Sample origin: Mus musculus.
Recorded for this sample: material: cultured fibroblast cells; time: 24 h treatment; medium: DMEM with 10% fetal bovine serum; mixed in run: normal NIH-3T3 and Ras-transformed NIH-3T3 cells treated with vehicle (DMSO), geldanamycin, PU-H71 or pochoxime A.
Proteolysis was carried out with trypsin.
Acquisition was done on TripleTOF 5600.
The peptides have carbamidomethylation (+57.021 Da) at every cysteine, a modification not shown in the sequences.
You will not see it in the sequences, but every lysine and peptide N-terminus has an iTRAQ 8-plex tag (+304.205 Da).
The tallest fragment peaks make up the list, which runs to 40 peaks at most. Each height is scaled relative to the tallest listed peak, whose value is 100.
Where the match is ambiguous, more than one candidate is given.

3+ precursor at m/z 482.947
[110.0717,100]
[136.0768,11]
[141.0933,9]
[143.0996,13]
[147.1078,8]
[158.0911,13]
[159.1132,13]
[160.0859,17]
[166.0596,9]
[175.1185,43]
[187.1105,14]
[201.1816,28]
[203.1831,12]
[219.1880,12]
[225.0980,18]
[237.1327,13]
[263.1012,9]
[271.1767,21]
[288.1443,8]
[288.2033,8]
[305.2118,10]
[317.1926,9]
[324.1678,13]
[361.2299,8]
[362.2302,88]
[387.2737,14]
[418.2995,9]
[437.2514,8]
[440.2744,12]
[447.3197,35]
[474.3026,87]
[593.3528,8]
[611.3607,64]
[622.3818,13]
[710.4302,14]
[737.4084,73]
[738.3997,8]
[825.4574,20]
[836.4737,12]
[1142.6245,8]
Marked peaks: [(110.0717, "H immonium"), (158.0911, "y1-NH3"), (175.1185, "y1"), (225.0980, "int(HS)"), (237.1327, "int(VH)"), (263.1012, "int(FD)"), (271.1767, "y2-NH3"), (288.2033, "y2"), (305.2118, "cleaved tag"), (324.1678, "int(VHS)"), (362.2302, "b1"), (387.2737, "y3"), (437.2514, "int(HSVL)"), (447.3197, "a2"), (474.3026, "y4"), (593.3528, "y5-H2O"), (611.3607, "y5"), (622.3818, "b3"), (710.4302, "y6"), (737.4084, "b4"), (825.4574, "y7"), (836.4737, "b5")]
Proposed peptide: GLFDVHSVLR [99%]
PTMs: only the fixed ones | Elemental formula: C59[13C]7H107N18[15N]O17 | Monoisotopic mass: 1445.8298 Da | Cleavages seen: 8 of 9 | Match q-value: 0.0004 | Species: Mus musculus